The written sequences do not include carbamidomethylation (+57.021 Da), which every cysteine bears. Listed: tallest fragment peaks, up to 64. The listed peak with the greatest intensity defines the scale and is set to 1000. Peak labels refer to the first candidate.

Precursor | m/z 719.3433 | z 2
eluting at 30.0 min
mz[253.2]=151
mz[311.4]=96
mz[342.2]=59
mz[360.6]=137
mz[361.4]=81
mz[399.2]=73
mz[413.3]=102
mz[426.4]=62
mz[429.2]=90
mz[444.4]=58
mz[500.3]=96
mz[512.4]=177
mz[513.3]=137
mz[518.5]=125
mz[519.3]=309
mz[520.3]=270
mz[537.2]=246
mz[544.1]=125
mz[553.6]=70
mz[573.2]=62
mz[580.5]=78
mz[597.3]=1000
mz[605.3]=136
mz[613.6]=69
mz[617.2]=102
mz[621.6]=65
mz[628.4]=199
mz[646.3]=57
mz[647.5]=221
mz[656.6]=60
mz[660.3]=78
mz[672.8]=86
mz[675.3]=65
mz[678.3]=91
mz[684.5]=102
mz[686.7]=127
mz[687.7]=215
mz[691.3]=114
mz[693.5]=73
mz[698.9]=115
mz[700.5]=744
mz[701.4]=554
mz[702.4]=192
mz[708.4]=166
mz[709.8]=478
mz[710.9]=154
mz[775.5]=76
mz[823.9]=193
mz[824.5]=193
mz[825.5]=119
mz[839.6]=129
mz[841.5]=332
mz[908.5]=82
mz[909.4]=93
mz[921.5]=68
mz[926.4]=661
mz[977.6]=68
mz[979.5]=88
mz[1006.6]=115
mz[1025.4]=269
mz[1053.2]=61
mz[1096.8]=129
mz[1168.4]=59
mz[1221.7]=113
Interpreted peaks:
y2 253.2
y4 500.3
y5 597.3
y7 839.6
y8 926.4
y9 1025.4
y11^2+ 605.3
b3 342.2
b5 512.4
b8 841.5
y8-H2O 908.5
y8-NH3 909.4
b8-NH3 824.5
b9-NH3 921.5
b11-NH3 1168.4
b4 or y3 413.3
b8-NH3 M+1 825.5
Assignment: LDLAVSNQPSCPH
Conf.: high, 99%
Next best: -
Elemental formula: C60H96N18O21S
Precursor mass error: +0.2 ppm
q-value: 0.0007
Precursor neutral mass: 1436.672 Da

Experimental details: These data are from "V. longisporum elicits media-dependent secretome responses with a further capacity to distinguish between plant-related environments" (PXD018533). Sample organism: Verticillium longisporum. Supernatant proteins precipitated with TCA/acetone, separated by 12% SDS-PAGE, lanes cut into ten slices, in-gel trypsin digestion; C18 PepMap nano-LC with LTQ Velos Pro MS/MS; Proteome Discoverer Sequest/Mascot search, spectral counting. Experimental condition: strain: Vl43; material: culture supernatant (exoproteome); medium: simulated xylem medium; time: 4 days in test medium after 4 days pre-culture. The proteins were cleaved with trypsin. The instrument was LTQ Orbitrap Velos, and the fragmentation method was CID. Low-resolution MS/MS; allow 0.5 m/z on fragment masses.